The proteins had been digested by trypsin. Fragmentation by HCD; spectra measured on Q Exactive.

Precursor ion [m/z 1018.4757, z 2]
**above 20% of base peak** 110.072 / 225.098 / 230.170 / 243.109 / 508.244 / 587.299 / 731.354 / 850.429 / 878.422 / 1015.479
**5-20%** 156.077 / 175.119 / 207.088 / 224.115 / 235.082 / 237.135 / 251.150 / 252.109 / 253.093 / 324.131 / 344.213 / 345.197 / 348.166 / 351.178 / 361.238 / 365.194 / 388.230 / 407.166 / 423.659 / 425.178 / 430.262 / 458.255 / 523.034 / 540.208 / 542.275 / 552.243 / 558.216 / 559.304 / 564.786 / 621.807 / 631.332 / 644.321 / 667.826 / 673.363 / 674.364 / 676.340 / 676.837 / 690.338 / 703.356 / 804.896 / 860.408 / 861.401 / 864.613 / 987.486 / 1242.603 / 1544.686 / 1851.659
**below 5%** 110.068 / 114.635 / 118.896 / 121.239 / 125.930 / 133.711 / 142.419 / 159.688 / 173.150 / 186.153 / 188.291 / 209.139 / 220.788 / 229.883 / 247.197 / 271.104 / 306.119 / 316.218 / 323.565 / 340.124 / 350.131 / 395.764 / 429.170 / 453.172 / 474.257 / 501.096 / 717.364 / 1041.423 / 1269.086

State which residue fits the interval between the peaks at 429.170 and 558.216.
The gap equals 129.046 and corresponds to glutamate (E), which has a residue mass of 129.043.

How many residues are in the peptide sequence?
Its length is 16 residues.

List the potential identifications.
(+229.16)-NNEGSFHLNHVEADHS (almost certain, 99%)

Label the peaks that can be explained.
110.072 → H immonium
209.139 → int(HV-CO)
224.115 → int(NH-CO)
225.098 → y2-H2O
230.170 → intact tag
237.135 → int(HV)
243.109 → y2
251.150 → int(HL)
252.109 → int(NH)
253.093 → int(DH)
316.218 → a1
324.131 → int(ADH)
340.124 → y3-H2O
344.213 → b1
351.178 → int(NHV)
365.194 → int(HLN)
429.170 → y4
430.262 → a2
453.172 → int(EADH)
458.255 → b2
540.208 → y5-H2O
558.216 → y5
559.304 → a3
564.786 → b8++
587.299 → b3
621.807 → b9++
644.321 → b4
690.338 → b10++
703.356 → a5
731.354 → b5
850.429 → a6
860.408 → b6-H2O
861.401 → b6-NH3
878.422 → b6
987.486 → a7
1015.479 → b7
1242.603 → b9

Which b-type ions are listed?
b1, b2, b3, b4, b5, b6, b7, b8, b9 and b10.